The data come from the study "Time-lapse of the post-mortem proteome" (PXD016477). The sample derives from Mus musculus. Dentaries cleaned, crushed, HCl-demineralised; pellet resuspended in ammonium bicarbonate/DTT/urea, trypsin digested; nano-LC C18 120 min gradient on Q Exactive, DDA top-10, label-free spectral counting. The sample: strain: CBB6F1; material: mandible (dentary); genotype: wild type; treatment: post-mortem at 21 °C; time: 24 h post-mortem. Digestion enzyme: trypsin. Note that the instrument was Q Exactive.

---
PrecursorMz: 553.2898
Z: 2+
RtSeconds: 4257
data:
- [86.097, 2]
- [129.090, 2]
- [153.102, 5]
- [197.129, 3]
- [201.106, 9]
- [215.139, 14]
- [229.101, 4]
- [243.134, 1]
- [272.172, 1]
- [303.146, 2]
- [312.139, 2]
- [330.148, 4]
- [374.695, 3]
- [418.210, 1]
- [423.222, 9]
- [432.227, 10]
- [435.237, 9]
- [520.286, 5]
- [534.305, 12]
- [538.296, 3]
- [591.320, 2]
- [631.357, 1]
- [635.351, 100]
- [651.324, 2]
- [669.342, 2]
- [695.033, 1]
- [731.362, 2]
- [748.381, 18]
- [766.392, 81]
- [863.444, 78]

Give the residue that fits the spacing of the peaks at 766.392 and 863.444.
Measured gap 97.052 versus residue mass 97.053: a match to proline (P).

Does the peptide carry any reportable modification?
No modifications to list.

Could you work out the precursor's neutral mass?
1104.565 Da [(m/z − 1.00728) × 2].

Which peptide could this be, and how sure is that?
- EIPMTVYRP, 99%

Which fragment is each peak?
86.097 is immonium L/I; 201.106 is int(PM-CO); 215.139 is a2; 229.101 is int(PM); 243.134 is b2; 272.172 is y2; 312.139 is int(PMT-H2O); 330.148 is int(PMT); 374.695 is y6-H2O²⁺; 418.210 is y3-NH3; 423.222 is y7-H2O²⁺; 432.227 is y7²⁺; 435.237 is y3; 520.286 is int(TVYR); 534.305 is y4; 635.351 is y5; 748.381 is y6-H2O; 766.392 is y6; 863.444 is y7